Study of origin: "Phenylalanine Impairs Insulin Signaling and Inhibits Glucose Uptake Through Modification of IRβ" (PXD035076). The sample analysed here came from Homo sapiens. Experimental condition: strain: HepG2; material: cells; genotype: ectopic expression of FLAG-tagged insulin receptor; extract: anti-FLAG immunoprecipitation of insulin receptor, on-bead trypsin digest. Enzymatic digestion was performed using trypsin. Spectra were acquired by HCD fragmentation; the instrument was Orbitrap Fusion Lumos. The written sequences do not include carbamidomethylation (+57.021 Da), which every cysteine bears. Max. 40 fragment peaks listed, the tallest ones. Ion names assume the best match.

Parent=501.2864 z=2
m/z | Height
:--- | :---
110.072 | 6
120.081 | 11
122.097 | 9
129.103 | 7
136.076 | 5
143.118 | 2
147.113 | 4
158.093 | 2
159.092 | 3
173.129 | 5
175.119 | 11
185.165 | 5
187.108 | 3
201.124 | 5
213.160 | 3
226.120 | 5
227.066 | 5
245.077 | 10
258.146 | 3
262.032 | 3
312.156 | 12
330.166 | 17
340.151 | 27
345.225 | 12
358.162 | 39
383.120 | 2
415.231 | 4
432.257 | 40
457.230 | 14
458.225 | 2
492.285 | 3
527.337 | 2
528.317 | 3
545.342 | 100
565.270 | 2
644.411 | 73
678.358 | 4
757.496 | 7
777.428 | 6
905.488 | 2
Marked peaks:
mz,ion
158.09,y1-NH3+
173.13,int SL-CO
175.12,y1+
185.17,int LV-CO
201.12,int SL
213.16,int LV
227.07,b2-H2O+
245.08,b2+
258.15,int ISG
330.17,a3+
340.15,b3-H2O+
345.23,y3+
358.16,b3+
415.23,y4-NH3+
432.26,y4+
457.23,b4+
492.29,p-H2O++
527.34,y5-H2O+
528.32,y5-NH3+
545.34,y5+
644.41,y6+
757.50,y7+
Assignment: [Formyl]-ESLVISGLR (90%)
PTMs: formylation on the N-terminus
Monoisotopic mass: 1000.5553 Da
Mass error: +2.9 ppm
Bond coverage: 6 of 8
Species: Homo sapiens
Order not fixed by the main ion series: E1-S2, G7-L8